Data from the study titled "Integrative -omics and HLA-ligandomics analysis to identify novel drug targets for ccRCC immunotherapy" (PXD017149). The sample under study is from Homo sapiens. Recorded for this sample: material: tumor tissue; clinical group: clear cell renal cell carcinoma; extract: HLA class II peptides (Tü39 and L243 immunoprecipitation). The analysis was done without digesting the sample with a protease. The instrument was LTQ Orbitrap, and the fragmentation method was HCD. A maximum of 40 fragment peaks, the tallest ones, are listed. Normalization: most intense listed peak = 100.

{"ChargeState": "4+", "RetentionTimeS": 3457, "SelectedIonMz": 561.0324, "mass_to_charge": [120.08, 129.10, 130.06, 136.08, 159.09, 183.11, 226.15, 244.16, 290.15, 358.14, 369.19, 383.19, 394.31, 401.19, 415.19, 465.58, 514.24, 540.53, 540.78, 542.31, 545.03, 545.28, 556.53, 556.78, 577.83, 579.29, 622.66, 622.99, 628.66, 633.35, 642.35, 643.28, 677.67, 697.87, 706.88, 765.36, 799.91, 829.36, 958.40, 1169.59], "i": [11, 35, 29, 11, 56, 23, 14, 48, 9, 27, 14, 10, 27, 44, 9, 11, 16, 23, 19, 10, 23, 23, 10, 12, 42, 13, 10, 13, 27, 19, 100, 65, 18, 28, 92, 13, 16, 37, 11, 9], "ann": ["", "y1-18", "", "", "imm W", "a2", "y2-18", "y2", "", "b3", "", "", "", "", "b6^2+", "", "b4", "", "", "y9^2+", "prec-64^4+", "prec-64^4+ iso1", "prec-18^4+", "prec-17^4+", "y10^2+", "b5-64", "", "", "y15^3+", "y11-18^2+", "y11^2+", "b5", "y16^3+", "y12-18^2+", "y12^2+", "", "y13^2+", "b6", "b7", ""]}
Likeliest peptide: [-17.0265]-QVM[+15.9949]REWEEAERQAKNLPK 99%
Modifications: cyclisation to pyroglutamate on the N-terminus and oxidation on M3
Molecular formula: C96H153N29O31S
Monoisotopic mass: 2240.1008 Da
Matched intensity: 75%
Cleavages seen: 9 of 17
Measured neutral mass: 2240.100 Da